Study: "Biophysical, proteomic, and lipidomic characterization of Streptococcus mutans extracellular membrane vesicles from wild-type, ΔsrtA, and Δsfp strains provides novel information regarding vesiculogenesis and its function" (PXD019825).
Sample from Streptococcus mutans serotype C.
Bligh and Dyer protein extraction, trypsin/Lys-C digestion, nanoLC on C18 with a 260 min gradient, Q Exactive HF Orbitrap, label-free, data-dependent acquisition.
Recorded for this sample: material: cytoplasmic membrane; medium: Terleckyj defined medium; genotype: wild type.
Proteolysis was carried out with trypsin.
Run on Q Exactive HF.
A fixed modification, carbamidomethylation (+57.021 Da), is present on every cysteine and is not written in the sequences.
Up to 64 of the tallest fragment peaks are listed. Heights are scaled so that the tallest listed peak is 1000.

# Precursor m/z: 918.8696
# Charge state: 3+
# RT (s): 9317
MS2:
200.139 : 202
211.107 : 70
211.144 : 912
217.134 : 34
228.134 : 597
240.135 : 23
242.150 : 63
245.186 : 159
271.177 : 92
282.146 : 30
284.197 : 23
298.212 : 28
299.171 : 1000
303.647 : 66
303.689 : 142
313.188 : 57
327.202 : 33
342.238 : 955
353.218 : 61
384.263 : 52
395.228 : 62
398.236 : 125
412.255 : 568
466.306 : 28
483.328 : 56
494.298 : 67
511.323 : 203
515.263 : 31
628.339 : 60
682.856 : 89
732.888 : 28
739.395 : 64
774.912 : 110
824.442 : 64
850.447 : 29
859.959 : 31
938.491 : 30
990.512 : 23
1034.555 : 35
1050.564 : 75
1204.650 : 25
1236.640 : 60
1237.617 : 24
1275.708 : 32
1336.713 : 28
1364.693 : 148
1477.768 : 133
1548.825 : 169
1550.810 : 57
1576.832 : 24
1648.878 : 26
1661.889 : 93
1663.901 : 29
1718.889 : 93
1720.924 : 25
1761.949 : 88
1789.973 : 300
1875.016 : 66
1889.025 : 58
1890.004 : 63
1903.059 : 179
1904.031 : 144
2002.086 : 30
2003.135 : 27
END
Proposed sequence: NLAIVPFNGVIATHLGEGAIALGAIPII, probability 90%
Molecular formula: C129H212N32O34; Precursor mass error: +0.9 ppm; Species: Streptococcus mutans; Neutral mass: 2753.587 Da
Assigned peaks:
* 245.186 = y2
* 342.238 = y3
* 228.134 = b2
* 299.171 = b3
* 412.255 = b4
* 511.323 = b5
* 1875.016 = b19
* 211.107 = b2-NH3
* 282.146 = b3-NH3
* 395.228 = b4-NH3
* 494.298 = b5-NH3
* 200.139 = a2
* 271.177 = a3
* 384.263 = a4
* 483.328 = a5
* 211.144 = internal IP
* 242.150 = internal GAI
* 284.197 = internal AIV
* 298.212 = internal LAI
* 313.188 = internal GAIA
* 515.263 = internal PFNGV